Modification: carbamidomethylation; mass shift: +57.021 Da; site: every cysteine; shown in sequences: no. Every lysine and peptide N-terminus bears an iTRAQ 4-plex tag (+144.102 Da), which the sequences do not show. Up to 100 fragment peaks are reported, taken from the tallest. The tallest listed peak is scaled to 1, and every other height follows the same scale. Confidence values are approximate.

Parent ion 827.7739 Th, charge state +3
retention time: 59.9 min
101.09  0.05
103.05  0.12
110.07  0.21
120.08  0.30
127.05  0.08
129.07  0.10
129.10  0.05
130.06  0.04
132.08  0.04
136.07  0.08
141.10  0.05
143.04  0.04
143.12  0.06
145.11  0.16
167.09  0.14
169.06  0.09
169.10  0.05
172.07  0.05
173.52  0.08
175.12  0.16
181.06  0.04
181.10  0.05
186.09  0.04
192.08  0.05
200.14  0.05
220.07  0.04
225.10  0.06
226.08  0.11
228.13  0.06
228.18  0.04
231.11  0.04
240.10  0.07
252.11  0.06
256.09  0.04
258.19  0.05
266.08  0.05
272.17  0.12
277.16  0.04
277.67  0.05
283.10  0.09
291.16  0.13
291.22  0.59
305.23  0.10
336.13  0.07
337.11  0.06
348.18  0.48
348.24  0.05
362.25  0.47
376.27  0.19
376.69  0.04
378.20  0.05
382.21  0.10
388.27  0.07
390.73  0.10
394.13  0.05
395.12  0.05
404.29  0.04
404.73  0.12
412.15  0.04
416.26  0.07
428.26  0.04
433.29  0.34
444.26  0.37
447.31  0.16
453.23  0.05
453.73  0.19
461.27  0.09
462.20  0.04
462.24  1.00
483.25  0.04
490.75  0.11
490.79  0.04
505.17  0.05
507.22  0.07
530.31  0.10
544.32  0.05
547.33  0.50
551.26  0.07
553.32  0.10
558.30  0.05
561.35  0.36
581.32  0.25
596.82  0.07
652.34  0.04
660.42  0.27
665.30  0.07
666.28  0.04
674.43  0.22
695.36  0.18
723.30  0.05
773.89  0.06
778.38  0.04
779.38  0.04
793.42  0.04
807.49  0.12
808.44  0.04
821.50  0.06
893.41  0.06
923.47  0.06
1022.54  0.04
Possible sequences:
  LGEHNIDVLE[Dehydrated]GNEQFINAAK, probability 80%
  LGEHNIDVLEGNE[Dehydrated]QFINAAK, probability 10%
The site of the modification is ambiguous.
Neutral mass: 2480.300 Da
Peak identities (best match): 110.07: immonium H, 120.08: immonium F, 145.11: whole tag, 169.06: int E[Dehydrated]G, 172.07: int GN, 200.14: int NI-CO, 228.13: int NI, 252.11: int HN, 258.19: b1, 283.10: int E[Dehydrated]GN, 291.16: b4++, 291.22: y1, 348.18: b5++, 362.25: y2, 404.73: b6++, 412.15: int E[Dehydrated]GNE, 416.26: a3, 433.29: y3, 444.26: b3, 453.23: b7-H2O++, 453.73: b7-NH3++, 462.24: b7++, 530.31: y4-NH3, 547.33: y4, 553.32: a4, 581.32: b4, 652.34: b11++, 660.42: y5, 695.36: b5, 773.89: b13++, 807.49: y6, 808.44: b6, 923.47: b7, 1022.54: b8

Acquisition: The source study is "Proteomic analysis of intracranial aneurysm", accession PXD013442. The specimen is from Homo sapiens. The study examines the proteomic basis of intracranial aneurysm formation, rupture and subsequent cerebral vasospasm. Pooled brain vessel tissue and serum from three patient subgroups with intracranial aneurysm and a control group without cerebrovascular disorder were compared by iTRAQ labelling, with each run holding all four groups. Pooled tissue disrupted in liquid nitrogen, lysed in 0.5% SDS/100 mM TEAB, BCA assay; serum pooled and depleted with MARS-14 column; iTRAQ labelling; LC-MS/MS on LTQ Orbitrap. Sample conditions: material: brain vessel tissue; groups in itraq mix: control and three intracranial aneurysm subgroups (pooled). Protease used: trypsin. Acquired on LTQ Orbitrap with HCD.